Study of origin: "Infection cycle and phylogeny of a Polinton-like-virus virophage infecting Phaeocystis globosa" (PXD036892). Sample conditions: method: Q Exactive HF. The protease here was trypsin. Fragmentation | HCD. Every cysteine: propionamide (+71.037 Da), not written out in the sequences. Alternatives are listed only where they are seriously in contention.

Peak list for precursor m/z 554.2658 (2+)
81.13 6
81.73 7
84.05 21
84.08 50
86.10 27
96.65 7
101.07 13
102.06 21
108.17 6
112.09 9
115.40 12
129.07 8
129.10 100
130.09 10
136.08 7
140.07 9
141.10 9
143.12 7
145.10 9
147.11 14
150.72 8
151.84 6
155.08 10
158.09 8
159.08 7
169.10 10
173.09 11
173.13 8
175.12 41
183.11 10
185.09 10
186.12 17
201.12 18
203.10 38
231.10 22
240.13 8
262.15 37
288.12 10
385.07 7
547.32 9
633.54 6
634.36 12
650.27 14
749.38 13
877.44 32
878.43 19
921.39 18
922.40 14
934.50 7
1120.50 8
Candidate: TEGADSTAISR - firm, 99%
Modified residues: none | Elemental formula: C43H74N14O20 | Error: -3.0 ppm | Explained intensity: 38% | Cleavages seen: 7 of 10 | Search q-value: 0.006
Annotated peaks: {"y1": 175.12, "y2": 262.15, "y5": 547.32, "y6": 634.36, "y7": 749.38, "y9": 877.44, "b2": 231.10, "b3": 288.12, "y1-NH3": 158.09, "a2": 203.10, "imm(E-H2O)": 84.05, "imm(L/I)": 86.10, "imm(E)": 102.06, "imm(R-NH3)": 112.09}